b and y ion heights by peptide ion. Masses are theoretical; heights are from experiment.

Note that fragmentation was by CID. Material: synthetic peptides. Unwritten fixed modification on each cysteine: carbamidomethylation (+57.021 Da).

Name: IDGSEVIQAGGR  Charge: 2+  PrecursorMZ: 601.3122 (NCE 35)
175.119[23] y1
229.118[76] b2
232.140[37] y2
286.140[40] b3
289.162[131] y3
301.174[12] y6^2
350.709[7] y7^2
360.199[294] y4
373.172[78] b4
415.230[13] y8^2
487.257[154] y10^2
488.258[896] y5
502.214[256] b5
544.770[65] y11^2
601.283[3] b6
601.342[3] y6
700.410[999] y7
714.367[244] b7
829.453[163] y8
842.425[146] b8
913.463[94] b9
916.485[56] y9
970.484[21] b10
973.506[244] y10
1027.505[27] b11
1088.533[71] y11

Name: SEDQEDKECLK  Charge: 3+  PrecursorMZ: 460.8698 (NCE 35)
147.113[4] y1
217.082[103] b2
260.197[18] y2
275.139[5] y4^2
332.109[13] b3
339.186[17] y5^2
396.700[66] y6^2
416.670[5] b7^2
420.228[11] y3
461.221[1] y7^2
481.191[1] b8^2
525.250[70] y8^2
549.270[18] y4
561.206[27] b9^2
582.764[999] y9^2
589.210[11] b5
617.748[8] b10^2
647.285[90] y10^2
677.365[7] y5
704.237[4] b6
792.392[3] y6
832.332[1] b7
921.435[3] y7
961.375[1] b8
1121.405[1] b9

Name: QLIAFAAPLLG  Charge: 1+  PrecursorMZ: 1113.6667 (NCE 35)
355.234[3] b3
399.260[47] y4
426.271[6] b4
470.297[31] y5
541.334[50] y6
573.340[16] b5
644.377[55] b6
688.403[27] y7
715.414[352] b7
759.440[26] y8
812.466[204] b8
872.524[11] y9
925.551[285] b9
985.608[1] y10
1038.635[999] b10

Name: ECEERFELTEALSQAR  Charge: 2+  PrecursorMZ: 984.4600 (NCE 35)
290.081[5] b2
374.215[29] y3
419.123[8] b3
438.233[7] y8^2
461.247[68] y4
547.235[7] b8^2
548.166[7] b4
574.331[54] y5
597.758[13] b9^2
645.368[395] y6
662.280[16] b10^2
697.798[22] b11^2
704.267[80] b5
710.881[622] y12^2
754.340[33] b12^2
774.410[129] y7
775.402[565] y13^2
797.856[23] b13^2
839.923[78] y14^2
851.335[88] b6
861.886[22] b14^2
875.458[205] y8
897.404[33] b15^2
919.939[999] y15^2
980.378[1] b7
988.542[187] y9
1093.462[75] b8
1117.585[179] y10
1194.510[56] b9
1264.653[332] y11
1323.552[254] b10
1394.589[69] b11
1420.754[4] y12
1507.673[128] b12
1549.797[4] y13
1594.705[40] b13
1678.839[3] y14
1722.764[23] b14
1793.801[88] b15

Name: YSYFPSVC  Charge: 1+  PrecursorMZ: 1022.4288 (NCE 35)
365.149[12] y3
414.166[35] b3
462.202[999] y4
561.234[66] b4
609.270[299] y5
658.287[44] b5
745.319[57] b6
772.333[99] y6
844.388[795] b7

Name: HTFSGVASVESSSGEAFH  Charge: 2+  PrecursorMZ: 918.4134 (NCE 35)
303.145[106] y2
374.182[131] y3
386.182[54] b3
473.214[40] b4
475.696[2] y9^2
503.225[29] y4
508.246[4] b10^2
525.230[11] y10^2
530.236[54] b5
560.246[120] y5
568.746[15] y11^2
595.278[4] b12^2
604.265[8] y12^2
629.304[322] b6
647.278[190] y6
667.305[10] b14^2
682.310[237] y14^2
700.341[403] b7
725.826[13] y15^2
731.826[110] b15^2
734.310[198] y7
767.344[54] b16^2
787.373[178] b8
799.360[24] y16^2
821.342[580] y8
840.879[151] b17^2
849.884[139] y17^2
886.442[532] b9
950.385[602] y9
1015.484[424] b10
1049.453[330] y10
1102.516[168] b11
1136.485[837] y11
1189.548[189] b12
1207.523[999] y12
1276.580[83] b13
1306.591[145] y13
1333.602[45] b14
1363.612[249] y14
1450.645[330] y15
1462.645[233] b15
1533.682[236] b16
1597.713[672] y16
1680.750[602] b17
1698.761[102] y17

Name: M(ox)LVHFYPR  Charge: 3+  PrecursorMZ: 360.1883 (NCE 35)
175.119[42] y1
218.121[8] y3^2
249.131[57] b4^2
261.127[89] b2
272.172[401] y2
291.655[327] y4^2
322.665[34] b5^2
360.185[4] y5^2
360.195[4] b3
404.197[24] b6^2
409.719[999] y6^2
435.235[188] y3
466.261[249] y7^2
497.254[120] b4
582.303[193] y4
644.323[10] b5
719.362[2] y5
807.386[1] b6

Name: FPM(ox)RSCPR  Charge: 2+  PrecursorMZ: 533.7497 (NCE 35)
175.119[70] y1
245.128[32] b2
260.121[25] y4^2
272.172[104] y2
274.636[16] b4^2
318.152[4] b5^2
338.171[85] y5^2
392.164[31] b3
398.167[87] b6^2
411.689[160] y6^2
432.202[91] y3
446.694[75] b7^2
460.215[114] y7^2
519.234[999] y4
548.265[95] b4
635.297[47] b5
675.336[98] y5
795.328[96] b6
822.371[24] y6
892.380[48] b7
919.424[8] y7

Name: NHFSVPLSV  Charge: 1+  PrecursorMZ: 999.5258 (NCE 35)
318.202[15] y3
399.178[434] b3
415.255[185] y4
486.210[128] b4
514.324[48] y5
585.278[999] b5
601.356[14] y6
682.331[28] b6
748.424[108] y7
795.415[218] b7
882.447[278] b8
885.483[60] y8

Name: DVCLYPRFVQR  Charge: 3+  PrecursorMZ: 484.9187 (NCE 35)
152.092[1] y2^2
175.119[38] y1
215.103[149] b2
275.161[7] y4^2
303.178[19] y2
353.211[116] y5^2
375.133[106] b3
401.738[132] y6^2
402.246[67] y3
483.269[1] y7^2
488.217[5] b4
526.255[12] b8^2
539.811[302] y8^2
549.314[23] y4
619.827[999] y9^2
651.281[37] b5
669.361[42] y10^2
705.415[10] y5
748.333[6] b6
802.468[63] y6
904.435[1] b7
965.532[1] y7
1150.571[1] b9

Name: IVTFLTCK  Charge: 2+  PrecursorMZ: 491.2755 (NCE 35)
147.113[3] y1
213.160[228] b2
261.141[1] y4^2
307.143[22] y2
314.207[55] b3
385.199[57] y6^2
408.191[95] y3
434.733[5] y7^2
461.276[25] b4
521.275[75] y4
574.360[46] b5
668.344[120] y5
675.408[9] b6
769.391[999] y6
835.438[8] b7
868.460[24] y7